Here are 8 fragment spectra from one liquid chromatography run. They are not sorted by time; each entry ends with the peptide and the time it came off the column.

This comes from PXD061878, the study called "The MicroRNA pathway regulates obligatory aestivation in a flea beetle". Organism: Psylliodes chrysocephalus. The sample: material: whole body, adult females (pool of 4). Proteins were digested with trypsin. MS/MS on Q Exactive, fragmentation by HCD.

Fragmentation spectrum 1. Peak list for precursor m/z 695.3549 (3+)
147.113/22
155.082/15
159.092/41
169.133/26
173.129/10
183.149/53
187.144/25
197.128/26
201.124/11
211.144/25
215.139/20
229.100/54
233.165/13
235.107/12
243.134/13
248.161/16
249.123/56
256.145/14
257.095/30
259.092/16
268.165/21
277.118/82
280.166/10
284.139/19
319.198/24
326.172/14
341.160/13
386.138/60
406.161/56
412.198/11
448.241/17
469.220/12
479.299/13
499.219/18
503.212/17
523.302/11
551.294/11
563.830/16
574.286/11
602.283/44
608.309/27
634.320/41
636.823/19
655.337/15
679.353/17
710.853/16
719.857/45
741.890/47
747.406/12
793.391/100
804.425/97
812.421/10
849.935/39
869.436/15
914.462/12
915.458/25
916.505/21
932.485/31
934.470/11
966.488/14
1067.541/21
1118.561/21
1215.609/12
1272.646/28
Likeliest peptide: FEEPVPIGPWQGIWEATK [almost certain]
Annotation: 147.11 (y1) | 155.08 (internal GP) | 159.09 (Imm-W) | 169.13 (internal PV-CO) | 183.15 (internal PI-CO) | 197.13 (internal PV) | 211.14 (internal PI) | 248.16 (y2) | 249.12 (a2) | 256.15 (internal PW-CO) | 259.09 (internal EE) | 268.17 (internal PIG) | 277.12 (b2) | 284.14 (internal PW) | 319.20 (y3) | 326.17 (internal EPV) | 341.16 (internal GPW) | 406.16 (b3) | 412.20 (internal PWQ) | 448.24 (y4) | 469.22 (internal GPWQ) | 503.21 (b4) | 551.29 (internal PIGPW) | 574.29 (a5) | 602.28 (b5) | 608.31 (y10++) | 634.32 (y5) | 636.82 (y11++) | 679.35 (internal PIGPWQ) | 741.89 (y13++) | 747.41 (y6) | 804.43 (y7) | 812.42 (b7) | 869.44 (b8) | 914.46 (y8-H2O) | 915.46 (y8-NH3) | 932.49 (y8) | 966.49 (b9) | 1118.56 (y9) | 1215.61 (y10) | 1272.65 (y11)
RT: 79.3 min

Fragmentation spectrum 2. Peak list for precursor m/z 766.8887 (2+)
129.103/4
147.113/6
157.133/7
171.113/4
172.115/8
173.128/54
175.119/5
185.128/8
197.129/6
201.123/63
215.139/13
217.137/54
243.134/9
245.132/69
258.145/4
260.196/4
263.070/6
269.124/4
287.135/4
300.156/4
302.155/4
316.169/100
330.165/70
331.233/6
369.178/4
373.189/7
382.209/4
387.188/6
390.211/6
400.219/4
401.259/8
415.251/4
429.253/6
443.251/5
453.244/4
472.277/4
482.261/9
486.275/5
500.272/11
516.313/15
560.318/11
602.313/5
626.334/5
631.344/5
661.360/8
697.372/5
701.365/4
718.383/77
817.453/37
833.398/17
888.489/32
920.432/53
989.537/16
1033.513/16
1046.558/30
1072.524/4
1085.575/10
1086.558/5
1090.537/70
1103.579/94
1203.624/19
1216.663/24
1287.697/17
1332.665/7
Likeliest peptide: SLEIGLSDSDGGAALK [highly likely]
Annotation: 129.10 (y1-H2O) | 147.11 (y1) | 157.13 (internal AL-CO) | 171.11 (internal IG) | 173.13 (a2) | 185.13 (internal AL) | 201.12 (b2) | 215.14 (internal LE-CO) | 243.13 (internal LE) | 258.15 (internal GLS) | 260.20 (y2) | 300.16 (internal EIG) | 330.17 (b3) | 331.23 (y3) | 443.25 (b4) | 472.28 (a5) | 482.26 (b5-H2O) | 500.27 (b5) | 516.31 (y6) | 602.31 (y13++) | 631.34 (y7) | 833.40 (y9) | 920.43 (y10) | 1033.51 (y11) | 1072.52 (y12-H2O) | 1090.54 (y12) | 1203.62 (y13) | 1332.67 (y14)
Likely interfering peptide: MLALGGTAVGTGLNTR [z=2] - 175.12 (y1) | 245.13 (b2) | 316.17 (b3) | 390.21 (y3) | 429.25 (b4) | 486.28 (b5) | 560.32 (y5) | 661.36 (y6) | 718.38 (y7) | 817.45 (y8) | 888.49 (y9) | 989.54 (y10) | 1046.56 (y11) | 1103.58 (y12) | 1216.66 (y13) | 1287.70 (y14)
RT: 46.4 min

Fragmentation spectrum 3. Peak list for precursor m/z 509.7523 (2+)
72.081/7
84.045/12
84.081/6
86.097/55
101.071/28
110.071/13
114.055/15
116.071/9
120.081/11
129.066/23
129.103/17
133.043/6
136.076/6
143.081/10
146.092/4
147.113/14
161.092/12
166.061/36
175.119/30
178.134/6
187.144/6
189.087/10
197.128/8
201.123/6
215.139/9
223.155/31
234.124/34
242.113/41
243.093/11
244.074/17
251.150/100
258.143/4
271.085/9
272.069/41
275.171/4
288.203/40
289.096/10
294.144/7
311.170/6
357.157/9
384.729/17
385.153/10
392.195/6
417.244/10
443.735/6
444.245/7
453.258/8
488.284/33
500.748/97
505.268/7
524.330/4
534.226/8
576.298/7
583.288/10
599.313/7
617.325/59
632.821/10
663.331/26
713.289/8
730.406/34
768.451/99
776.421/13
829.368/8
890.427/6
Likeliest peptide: QC(cam)IEAEIR [almost certain]
Annotation: 84.05 (Imm-E-H2O) | 86.10 (Imm-L/I) | 101.07 (a1) | 133.04 (Imm-C(cam)) | 175.12 (y1) | 271.09 (b2-H2O) | 272.07 (b2-NH3) | 288.20 (y2) | 289.10 (b2) | 385.15 (b3-NH3) | 417.24 (y3) | 488.28 (y4) | 500.75 (prec-H2O++) | 599.31 (y5-H2O) | 617.33 (y5) | 713.29 (b6-H2O) | 730.41 (y6)
RT: 21.8 min

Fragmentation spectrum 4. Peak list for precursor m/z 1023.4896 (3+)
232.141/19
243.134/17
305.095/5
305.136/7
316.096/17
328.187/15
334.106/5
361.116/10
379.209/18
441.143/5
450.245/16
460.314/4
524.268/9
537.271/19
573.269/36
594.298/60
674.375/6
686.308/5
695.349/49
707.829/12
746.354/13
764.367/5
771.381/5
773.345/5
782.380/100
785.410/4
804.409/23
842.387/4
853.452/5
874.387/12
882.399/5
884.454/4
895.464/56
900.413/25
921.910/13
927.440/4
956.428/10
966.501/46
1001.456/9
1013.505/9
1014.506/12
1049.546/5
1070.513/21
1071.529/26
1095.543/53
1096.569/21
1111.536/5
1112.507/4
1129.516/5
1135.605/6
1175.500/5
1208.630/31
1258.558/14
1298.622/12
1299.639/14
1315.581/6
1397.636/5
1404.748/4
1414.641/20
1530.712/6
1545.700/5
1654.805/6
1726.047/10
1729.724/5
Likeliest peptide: LVDMNPTETQEGVMDSLLEALSTGSAFGR [almost certain]
Annotation: 232.14 (y2) | 243.13 (internal LE) | 316.10 (internal MDS-H2O) | 328.19 (b3) | 334.11 (internal MDS) | 361.12 (internal DMN) | 379.21 (y3) | 450.25 (y4) | 537.27 (y5) | 573.27 (b5) | 594.30 (y6) | 695.35 (y7) | 764.37 (y8-H2O) | 771.38 (b7) | 782.38 (y8) | 882.40 (b8-H2O) | 895.46 (y9) | 900.41 (b8) | 966.50 (y10) | 1001.46 (b9) | 1095.54 (y11) | 1112.51 (b10-NH3) | 1129.52 (b10) | 1208.63 (y12) | 1258.56 (b11) | 1315.58 (b12) | 1397.64 (b13-NH3) | 1414.64 (b13) | 1545.70 (b14) | 1654.81 (y16) | 1729.72 (b16-H2O)
RT: 92.6 min

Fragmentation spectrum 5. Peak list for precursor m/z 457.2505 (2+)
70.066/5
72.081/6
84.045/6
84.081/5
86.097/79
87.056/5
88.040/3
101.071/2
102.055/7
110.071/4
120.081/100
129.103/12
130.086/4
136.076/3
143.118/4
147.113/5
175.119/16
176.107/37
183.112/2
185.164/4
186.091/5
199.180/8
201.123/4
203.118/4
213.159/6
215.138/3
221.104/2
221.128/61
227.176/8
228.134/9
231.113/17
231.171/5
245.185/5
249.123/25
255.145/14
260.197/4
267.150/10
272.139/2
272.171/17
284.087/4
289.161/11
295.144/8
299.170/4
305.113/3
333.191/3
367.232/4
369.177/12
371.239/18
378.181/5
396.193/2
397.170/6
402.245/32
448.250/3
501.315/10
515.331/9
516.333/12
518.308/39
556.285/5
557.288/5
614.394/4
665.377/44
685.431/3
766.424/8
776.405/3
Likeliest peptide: FTFFVPR [almost certain]
Annotation: 70.07 (Imm-P) | 72.08 (Imm-V) | 120.08 (Imm-F) | 175.12 (y1) | 221.13 (a2) | 231.11 (b2-H2O) | 249.12 (b2) | 255.15 (y2-NH3) | 267.15 (internal FF-CO) | 272.17 (y2) | 295.14 (internal FF) | 333.19 (y5++) | 371.24 (y3) | 378.18 (b3-H2O) | 396.19 (b3) | 518.31 (y4) | 665.38 (y5) | 766.42 (y6)
RT: 51.8 min

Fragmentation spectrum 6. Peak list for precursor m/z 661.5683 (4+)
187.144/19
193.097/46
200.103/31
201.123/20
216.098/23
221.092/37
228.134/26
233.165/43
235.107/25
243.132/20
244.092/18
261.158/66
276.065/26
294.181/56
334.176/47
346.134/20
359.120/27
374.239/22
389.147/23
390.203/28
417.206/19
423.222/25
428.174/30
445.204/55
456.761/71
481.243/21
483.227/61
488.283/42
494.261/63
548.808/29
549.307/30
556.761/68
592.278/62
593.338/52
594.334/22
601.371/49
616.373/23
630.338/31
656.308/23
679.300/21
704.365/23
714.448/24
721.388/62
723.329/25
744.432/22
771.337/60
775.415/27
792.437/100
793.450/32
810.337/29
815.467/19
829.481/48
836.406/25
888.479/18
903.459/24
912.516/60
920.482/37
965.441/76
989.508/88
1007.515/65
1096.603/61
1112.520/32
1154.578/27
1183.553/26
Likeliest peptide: VHGHEYLEFAQDDIC(cam)DLLNLNK [almost certain]
Annotation: 261.16 (y2) | 359.12 (internal QDD) | 374.24 (y3) | 389.15 (internal DIC(cam)) | 390.20 (internal LEF) | 483.23 (b8++) | 488.28 (y4) | 556.76 (b9++) | 592.28 (b10++) | 601.37 (y5) | 656.31 (b11++) | 714.45 (y6) | 723.33 (b6) | 771.34 (b13++) | 829.48 (y7) | 836.41 (b7) | 965.44 (b8) | 989.51 (y8) | 1112.52 (b9) | 1183.55 (b10)
Likely interfering peptide: GYIFIEYPSPAQAVEAVK [z=3] - 221.09 (b2) | 334.18 (b3) | 481.24 (b4) | 815.47 (y8) | 912.52 (y9) | 1096.60 (y11)
RT: 69.5 min

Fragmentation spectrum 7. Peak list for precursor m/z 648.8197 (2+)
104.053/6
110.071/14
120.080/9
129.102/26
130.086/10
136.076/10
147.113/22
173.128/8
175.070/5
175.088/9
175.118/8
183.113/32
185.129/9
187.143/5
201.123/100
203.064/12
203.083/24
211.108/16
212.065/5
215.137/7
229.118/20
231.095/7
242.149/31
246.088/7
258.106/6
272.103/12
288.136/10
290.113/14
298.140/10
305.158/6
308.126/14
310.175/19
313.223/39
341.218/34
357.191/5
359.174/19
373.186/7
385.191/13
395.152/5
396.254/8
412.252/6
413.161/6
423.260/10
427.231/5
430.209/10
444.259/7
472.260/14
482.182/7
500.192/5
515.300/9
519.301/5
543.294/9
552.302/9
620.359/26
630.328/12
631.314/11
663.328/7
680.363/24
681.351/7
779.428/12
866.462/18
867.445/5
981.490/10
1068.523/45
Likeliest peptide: EVSDSVQELYK [almost certain]
Annotation: 129.10 (y1-H2O) | 130.09 (y1-NH3) | 136.08 (Imm-Y) | 147.11 (y1) | 201.12 (a2) | 211.11 (b2-H2O) | 229.12 (b2) | 298.14 (b3-H2O) | 310.18 (y2) | 423.26 (y3) | 552.30 (y4) | 663.33 (y5-NH3) | 680.36 (y5) | 779.43 (y6) | 866.46 (y7) | 981.49 (y8) | 1068.52 (y9)
RT: 31.9 min

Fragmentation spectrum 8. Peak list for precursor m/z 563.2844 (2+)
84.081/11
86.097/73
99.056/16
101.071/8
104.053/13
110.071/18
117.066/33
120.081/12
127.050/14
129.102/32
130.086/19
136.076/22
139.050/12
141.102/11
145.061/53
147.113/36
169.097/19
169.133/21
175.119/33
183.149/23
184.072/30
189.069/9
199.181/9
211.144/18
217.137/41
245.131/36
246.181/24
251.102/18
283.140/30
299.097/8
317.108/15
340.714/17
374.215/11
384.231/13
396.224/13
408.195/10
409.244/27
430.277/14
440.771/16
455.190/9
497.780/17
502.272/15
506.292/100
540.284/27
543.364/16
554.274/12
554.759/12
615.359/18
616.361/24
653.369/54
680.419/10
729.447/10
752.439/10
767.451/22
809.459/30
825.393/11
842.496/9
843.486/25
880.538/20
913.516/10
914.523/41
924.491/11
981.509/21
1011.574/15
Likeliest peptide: GSGDGVIMYVK [almost certain]
Annotation: 84.08 (Imm-K-NH3) | 86.10 (Imm-L/I) | 104.05 (Imm-M) | 117.07 (a2) | 127.05 (b2-H2O) | 129.10 (y1-H2O) | 130.09 (y1-NH3) | 136.08 (Imm-Y) | 145.06 (b2) | 147.11 (y1) | 184.07 (b3-H2O) | 246.18 (y2) | 299.10 (b4-H2O) | 317.11 (b4) | 408.20 (internal IMY) | 409.24 (y3) | 455.19 (b6-H2O) | 540.28 (y4) | 554.27 (prec-H2O++) | 653.37 (y5) | 752.44 (y6) | 809.46 (y7) | 924.49 (y8) | 981.51 (y9)
RT: 33.0 min